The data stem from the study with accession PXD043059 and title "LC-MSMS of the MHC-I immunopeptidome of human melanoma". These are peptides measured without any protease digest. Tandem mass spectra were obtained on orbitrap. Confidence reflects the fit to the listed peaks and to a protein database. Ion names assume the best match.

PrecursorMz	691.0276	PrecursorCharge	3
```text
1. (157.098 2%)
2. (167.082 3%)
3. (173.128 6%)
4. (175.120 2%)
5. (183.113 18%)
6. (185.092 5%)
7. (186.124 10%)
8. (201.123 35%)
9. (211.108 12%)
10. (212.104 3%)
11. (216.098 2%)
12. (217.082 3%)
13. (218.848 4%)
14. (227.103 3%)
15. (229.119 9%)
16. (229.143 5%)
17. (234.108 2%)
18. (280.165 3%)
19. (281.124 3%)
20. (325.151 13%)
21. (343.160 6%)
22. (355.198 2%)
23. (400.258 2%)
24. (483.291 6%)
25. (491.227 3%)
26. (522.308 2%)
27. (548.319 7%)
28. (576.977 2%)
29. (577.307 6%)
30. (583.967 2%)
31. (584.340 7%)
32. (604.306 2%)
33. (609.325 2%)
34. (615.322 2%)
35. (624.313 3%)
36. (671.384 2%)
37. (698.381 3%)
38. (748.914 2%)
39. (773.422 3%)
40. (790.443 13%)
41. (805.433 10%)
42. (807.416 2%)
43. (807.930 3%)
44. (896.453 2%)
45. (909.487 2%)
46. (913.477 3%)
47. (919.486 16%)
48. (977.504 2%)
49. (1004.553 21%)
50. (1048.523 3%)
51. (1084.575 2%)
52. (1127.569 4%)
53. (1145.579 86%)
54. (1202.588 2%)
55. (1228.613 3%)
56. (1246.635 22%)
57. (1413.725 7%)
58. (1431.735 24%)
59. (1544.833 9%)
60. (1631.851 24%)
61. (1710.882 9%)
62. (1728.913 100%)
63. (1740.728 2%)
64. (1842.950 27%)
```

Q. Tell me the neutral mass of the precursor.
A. Computed: 2070.061 Da. Method: (m/z − 1.00728) × 3.

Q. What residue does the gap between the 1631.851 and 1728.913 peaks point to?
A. The step is 97.062; proline (P) has residue mass 97.053 and matches it.

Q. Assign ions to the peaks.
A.
234.108	y2 +NT
790.443	y7
919.486	y8 +E
1048.523	y9 +E
1145.579	y10 +P
1246.635	y11 +T
1431.735	y13 +GK
1544.833	y14 +L
1631.851	y15 +S
1728.913	y16 +P
576.977	y16+++
1842.950	y17 +N
229.119	b2 +EV
343.160	b3 +N
216.098	y2-H2O
217.082	y2-NH3
773.422	y7-NH3
1127.569	y10-H2O
1228.613	y11-H2O
1413.725	y13-H2O
807.416	y15-H2O++
807.930	y15-NH3++
1710.882	y16-H2O
913.477	y17-NH3++
211.108	b2-H2O
325.151	b3-H2O
201.123	a2
157.098	int PS-CO
167.082	int PS-H2O
185.092	int PS
186.124	int GK
212.104	int NP
227.103	int PE
355.198	int PSLG
400.258	int LGKT
483.291	int PSLGK
584.340	int PSLGKT

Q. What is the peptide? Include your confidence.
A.
#1 EVNPSLGKTPEEVTRTVNT	99%